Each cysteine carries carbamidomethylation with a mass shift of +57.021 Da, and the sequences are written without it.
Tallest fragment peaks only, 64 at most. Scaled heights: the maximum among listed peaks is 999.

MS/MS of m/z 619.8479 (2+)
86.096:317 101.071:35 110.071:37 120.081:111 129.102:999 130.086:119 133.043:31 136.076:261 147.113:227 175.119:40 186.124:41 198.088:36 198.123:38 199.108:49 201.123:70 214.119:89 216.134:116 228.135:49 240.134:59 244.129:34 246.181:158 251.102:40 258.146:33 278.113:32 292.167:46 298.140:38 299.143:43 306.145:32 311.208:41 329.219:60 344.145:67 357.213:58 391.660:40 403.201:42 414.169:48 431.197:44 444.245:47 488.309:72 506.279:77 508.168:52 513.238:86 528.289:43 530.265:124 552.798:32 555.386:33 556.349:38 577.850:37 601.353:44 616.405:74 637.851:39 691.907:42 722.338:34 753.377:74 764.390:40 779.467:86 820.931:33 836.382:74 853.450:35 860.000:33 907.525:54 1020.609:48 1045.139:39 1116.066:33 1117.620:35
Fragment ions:
y1 147.113
y2 246.181
y4 488.309
y5 616.405
b3 357.213
y1-H2O 129.102
y1-NH3 130.086
a3 329.219
immonium L/I 86.096
Sequence: KIDS[Phospho]VKLEVK
How sure: 0.99
Mods: phosphorylation on S4
Theoretical neutral mass: 1237.6683 Da
Precursor neutral mass: 1237.681 Da

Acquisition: The biological material was derived from Borreliella burgdorferi. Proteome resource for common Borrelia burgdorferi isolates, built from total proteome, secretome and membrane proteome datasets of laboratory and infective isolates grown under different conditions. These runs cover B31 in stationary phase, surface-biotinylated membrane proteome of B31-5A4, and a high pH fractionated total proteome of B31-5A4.